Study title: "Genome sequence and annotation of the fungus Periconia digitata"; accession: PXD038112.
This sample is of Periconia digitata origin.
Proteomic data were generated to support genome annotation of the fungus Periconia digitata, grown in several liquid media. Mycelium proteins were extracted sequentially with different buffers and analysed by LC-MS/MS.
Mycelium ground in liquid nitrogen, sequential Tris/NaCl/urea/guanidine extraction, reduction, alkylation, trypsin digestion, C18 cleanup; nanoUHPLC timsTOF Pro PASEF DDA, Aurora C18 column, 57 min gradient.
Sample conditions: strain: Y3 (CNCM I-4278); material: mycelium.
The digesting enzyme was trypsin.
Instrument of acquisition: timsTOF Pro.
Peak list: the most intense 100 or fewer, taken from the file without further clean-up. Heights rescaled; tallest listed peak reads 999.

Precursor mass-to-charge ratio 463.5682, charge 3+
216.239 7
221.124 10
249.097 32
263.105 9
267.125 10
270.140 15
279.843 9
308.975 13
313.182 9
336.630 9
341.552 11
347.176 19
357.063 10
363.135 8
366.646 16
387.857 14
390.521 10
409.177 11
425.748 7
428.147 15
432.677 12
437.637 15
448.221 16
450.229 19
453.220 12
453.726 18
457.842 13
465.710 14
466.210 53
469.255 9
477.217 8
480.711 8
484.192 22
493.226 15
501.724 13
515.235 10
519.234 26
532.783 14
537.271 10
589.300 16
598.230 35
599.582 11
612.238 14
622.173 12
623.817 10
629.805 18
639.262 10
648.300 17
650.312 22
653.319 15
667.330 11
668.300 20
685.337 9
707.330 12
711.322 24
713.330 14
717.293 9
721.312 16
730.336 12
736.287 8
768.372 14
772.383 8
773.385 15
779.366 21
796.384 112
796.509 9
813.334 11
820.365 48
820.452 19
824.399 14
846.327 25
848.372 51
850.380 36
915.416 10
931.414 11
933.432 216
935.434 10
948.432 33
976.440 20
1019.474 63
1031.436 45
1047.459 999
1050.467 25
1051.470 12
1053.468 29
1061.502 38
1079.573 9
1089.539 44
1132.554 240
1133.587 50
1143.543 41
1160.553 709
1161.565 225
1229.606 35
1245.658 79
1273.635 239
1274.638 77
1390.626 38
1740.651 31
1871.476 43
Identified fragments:
* 313.182 = b3
* 537.271 = b5
* 668.300 = b6
* 796.384 = b7
* 933.432 = b8
* 1047.459 = b9
* 1160.553 = b10
* 1273.635 = b11
* 650.312 = b6-H2O
* 915.416 = b8-H2O
* 515.235 = b9-H2O^2
* 1143.543 = b10-NH3
* 768.372 = a7
* 1019.474 = a9
* 1132.554 = a10
* 484.192 = int. QHSM
* 1161.565 = b10 iso1
* 1274.638 = b11 iso1
Peptide call: ALQHSMQHNLLP
Est. probability: 0.80
Observed mass: 1387.683 Da